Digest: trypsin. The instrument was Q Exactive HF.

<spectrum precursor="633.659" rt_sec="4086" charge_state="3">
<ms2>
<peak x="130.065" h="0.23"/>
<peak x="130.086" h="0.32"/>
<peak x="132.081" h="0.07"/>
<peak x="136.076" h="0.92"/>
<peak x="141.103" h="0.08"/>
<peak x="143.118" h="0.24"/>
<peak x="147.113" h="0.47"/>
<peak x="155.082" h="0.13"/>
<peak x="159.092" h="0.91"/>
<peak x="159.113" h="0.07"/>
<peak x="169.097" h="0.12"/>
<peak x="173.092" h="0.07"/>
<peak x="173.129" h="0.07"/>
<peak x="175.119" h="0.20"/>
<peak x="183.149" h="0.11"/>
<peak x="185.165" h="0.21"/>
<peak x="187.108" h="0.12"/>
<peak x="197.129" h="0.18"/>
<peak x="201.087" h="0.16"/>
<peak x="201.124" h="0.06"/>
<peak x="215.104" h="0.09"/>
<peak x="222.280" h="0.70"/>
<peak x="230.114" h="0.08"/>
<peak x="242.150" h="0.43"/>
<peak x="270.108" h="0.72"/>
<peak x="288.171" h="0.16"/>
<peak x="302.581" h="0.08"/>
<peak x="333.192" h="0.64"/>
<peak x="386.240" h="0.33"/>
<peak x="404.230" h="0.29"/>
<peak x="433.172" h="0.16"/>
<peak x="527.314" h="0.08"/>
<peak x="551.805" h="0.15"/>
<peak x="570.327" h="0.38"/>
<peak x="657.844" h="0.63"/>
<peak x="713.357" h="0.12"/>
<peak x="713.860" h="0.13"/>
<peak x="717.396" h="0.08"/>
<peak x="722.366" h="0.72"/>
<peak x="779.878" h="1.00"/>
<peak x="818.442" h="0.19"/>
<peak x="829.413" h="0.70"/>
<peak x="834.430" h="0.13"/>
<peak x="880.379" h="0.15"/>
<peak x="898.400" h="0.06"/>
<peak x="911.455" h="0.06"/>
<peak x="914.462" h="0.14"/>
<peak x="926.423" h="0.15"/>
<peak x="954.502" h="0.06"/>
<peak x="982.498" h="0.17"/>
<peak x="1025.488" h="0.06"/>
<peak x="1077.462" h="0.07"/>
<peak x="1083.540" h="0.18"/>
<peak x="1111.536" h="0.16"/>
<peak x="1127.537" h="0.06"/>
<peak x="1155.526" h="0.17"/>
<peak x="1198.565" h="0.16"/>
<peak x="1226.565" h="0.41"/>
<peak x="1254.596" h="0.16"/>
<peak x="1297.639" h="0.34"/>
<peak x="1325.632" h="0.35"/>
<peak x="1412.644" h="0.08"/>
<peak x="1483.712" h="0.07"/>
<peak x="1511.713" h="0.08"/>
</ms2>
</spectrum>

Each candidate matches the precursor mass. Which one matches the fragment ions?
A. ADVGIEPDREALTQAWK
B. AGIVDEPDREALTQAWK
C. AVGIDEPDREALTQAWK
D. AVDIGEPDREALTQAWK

The answer is B.

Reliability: confident
Peak annotations:
- 130.086: y1-17
- 147.113: y1
- 159.092: Imm-W
- 173.092: int(EA-28)
- 187.108: int(VD-28)
- 201.087: int(EA)
- 215.104: int(VD)
- 230.114: int(TQ)
- 242.150: b3
- 333.192: y2
- 404.230: y3
- 551.805: y9^2+
- 657.844: y11^2+
- 713.357: y12-18^2+
- 713.860: y12-18^2+ 13C
- 722.366: y12^2+
- 779.878: y13^2+
- 829.413: y14^2+
- 914.462: y16^2+